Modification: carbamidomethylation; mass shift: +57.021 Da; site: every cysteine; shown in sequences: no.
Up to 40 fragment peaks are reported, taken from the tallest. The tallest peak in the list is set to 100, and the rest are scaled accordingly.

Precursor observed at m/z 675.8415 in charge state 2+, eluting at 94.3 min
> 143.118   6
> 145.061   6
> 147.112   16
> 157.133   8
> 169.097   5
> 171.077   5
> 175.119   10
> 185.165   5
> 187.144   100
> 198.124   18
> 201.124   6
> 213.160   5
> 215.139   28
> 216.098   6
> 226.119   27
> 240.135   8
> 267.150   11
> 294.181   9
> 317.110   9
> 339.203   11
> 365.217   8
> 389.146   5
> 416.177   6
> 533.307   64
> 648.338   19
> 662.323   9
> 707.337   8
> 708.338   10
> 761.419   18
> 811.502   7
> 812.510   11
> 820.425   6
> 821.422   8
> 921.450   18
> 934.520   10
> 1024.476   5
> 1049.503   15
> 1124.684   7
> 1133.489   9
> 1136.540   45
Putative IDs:
  TLSGACLDPAAFK (99%)
Modified residues: only the fixed ones; Formula: C59H95N15O19S; Calculated mass: 1349.6649 Da; Mass error: +2.6 ppm; Bond coverage: 9 of 12; Taxon: Rattus norvegicus
Fragment matches: a2 (187.144) | y5 (533.307) | y11 (1136.540) | b2 (215.139) | y6 (648.338) | y8 (921.450) | y7 (761.419) | y1 (147.112) | y10 (1049.503) | y2 (294.181) | y3 (365.217) | internal PAA (240.135) | internal SG (145.061) | internal SGA (216.098) | internal LS (201.124) | internal PA (169.097) | internal CLD (389.146)

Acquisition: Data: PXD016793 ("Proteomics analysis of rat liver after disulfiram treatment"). The sample is from Rattus norvegicus. Sample details: strain: Sprague-Dawley; material: liver; treatment: disulfiram; dose: 100 mg/kg body weight; medium: standard diet; time: 12 weeks. Cleaved with trypsin. Precursors were fragmented using HCD; instrument: Q Exactive.